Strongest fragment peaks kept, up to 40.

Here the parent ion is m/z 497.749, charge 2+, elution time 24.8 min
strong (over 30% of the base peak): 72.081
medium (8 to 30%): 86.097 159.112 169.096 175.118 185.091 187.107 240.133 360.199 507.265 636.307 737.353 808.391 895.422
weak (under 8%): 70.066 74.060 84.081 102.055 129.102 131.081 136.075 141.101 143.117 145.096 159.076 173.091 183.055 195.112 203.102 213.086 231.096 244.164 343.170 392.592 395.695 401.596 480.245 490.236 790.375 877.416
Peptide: VSATEFGQR
Confidence: secure
Modifications: none | Share of listed intensity explained: 80% | Cleavages seen: 7 of 8 | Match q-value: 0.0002 | Organism: Nitrospira moscoviensis | Observed mass: 993.483 Da
Explained peaks:
| m/z | ion |
|---|---|
| 72.081 | immonium V |
| 74.060 | immonium T |
| 102.055 | immonium E |
| 131.081 | SA-CO internal |
| 145.096 | AT-CO internal |
| 159.076 | SA internal |
| 159.112 | a2 |
| 169.096 | b2-H2O |
| 173.091 | AT internal |
| 175.118 | y1 |
| 187.107 | b2 |
| 203.102 | TE-CO internal |
| 213.086 | TE-H2O internal |
| 231.096 | TE internal |
| 240.133 | b3-H2O |
| 343.170 | y3-NH3 |
| 360.199 | y3 |
| 395.695 | y7-H2O²⁺ |
| 490.236 | y4-NH3 |
| 507.265 | y4 |
| 636.307 | y5 |
| 737.353 | y6 |
| 790.375 | y7-H2O |
| 808.391 | y7 |
| 877.416 | y8-H2O |
| 895.422 | y8 |

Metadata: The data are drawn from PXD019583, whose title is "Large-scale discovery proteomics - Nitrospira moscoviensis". The sample material stems from Nitrospira moscoviensis. Experimental condition: run type: fraction series; strain: M-1; genome: NZ_CP011801.1; material: cells; medium: NOB mineral salts medium with nitrite; setting: membrane bioreactor, steady state; extract: soluble protein fraction, high pH reversed-phase fractionated; fraction: high pH fraction 2. The peptides come from proteins digested with trypsin. The spectra were recorded on Q Exactive.